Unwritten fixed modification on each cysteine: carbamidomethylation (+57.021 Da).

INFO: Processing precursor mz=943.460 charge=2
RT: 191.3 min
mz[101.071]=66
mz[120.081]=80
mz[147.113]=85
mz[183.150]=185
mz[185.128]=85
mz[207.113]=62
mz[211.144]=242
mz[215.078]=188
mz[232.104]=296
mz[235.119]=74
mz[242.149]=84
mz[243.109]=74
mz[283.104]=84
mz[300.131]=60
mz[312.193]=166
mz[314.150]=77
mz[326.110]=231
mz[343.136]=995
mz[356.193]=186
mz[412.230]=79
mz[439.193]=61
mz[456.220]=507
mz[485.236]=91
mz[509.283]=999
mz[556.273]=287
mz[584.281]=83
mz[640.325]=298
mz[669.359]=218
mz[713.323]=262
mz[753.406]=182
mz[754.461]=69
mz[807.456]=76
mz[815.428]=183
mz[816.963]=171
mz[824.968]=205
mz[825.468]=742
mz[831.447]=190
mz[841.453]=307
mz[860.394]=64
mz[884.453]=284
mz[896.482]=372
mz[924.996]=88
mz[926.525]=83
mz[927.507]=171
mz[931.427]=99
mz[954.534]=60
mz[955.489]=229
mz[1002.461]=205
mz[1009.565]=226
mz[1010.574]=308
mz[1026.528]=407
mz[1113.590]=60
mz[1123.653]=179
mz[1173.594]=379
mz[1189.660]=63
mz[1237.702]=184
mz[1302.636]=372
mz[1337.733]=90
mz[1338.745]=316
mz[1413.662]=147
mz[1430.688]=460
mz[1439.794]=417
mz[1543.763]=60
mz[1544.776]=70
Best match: [Carbamyl]-GNQLQEFAAMLMPHQK
Reliability: 99%
Formula: C81H128N24O24S2
Explained intensity: 53%
Bonds covered: 13 of 15
Protein match: COP9 signalosome complex subunit 4 (COPS4, Q9BT78)
Residues: 275-290
Fragment matches:
509.283: y4
343.136: b3
456.220: b4
1430.688: y12
1026.528: y9
1173.594: y10
1302.636: y11
640.325: y5
884.453: y7
713.323: b6
326.110: b3-17
955.489: y8
1002.461: b9
215.078: b2
356.193: int(NQL)
753.406: y6
1413.662: y12-17
931.427: b8
147.113: y1
242.149: int(QL)
584.281: b5
120.081: Imm-F
412.230: y3
243.109: int(NQ)
235.119: int(PH)
1544.776: y13+i
101.071: Imm-Q
860.394: b7
439.193: b4-17
1543.763: y13

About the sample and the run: Material from Homo sapiens was analysed. Cleavage enzyme: trypsin. Precursor fragmentation: HCD.